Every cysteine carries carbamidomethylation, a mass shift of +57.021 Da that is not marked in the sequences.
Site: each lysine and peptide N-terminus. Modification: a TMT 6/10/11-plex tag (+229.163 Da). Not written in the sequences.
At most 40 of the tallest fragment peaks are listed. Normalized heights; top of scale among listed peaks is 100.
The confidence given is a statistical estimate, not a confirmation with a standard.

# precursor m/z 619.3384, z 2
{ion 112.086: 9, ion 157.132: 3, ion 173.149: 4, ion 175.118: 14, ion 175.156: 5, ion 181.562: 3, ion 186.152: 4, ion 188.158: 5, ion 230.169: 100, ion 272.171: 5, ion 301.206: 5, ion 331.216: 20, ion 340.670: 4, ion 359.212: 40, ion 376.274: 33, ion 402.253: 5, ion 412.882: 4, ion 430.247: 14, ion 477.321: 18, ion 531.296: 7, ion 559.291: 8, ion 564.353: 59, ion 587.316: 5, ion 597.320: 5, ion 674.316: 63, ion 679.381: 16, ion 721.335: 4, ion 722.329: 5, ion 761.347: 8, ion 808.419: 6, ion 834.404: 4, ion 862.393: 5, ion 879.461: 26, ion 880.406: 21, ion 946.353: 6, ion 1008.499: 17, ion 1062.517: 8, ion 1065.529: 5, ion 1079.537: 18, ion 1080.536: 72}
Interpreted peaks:
230.169,whole tag
331.216,a1
359.212,b1
376.274,y1
402.253,a2
430.247,b2
477.321,y2
531.296,a3
559.291,b3
564.353,y3
674.316,b4
679.381,y4
761.347,b5
808.419,y5
834.404,a6
862.393,b6
879.461,y6
Interpretation: EAEDSTK
Conf.: 0.99
Other possibilities: n/a
Chemical formula: C46[13C]8H90N10[15N]2O20 | Mass error: +1.5 ppm | Cleavages seen: 6 of 6 | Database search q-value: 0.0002 | Protein match: Intraflagellar transport protein 81 (IFT81, Q68RJ5) | Observed mass: 1236.662 Da | Residues the ladder does not order: none

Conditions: This sample is of Chlamydomonas reinhardtii origin. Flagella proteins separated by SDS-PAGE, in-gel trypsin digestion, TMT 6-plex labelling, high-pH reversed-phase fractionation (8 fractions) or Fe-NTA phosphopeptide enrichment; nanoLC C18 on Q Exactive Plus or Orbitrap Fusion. Experimental condition: method: TMT 6-plex, Q Exactive Plus. Digestion: trypsin. How were the ions fragmented? By HCD.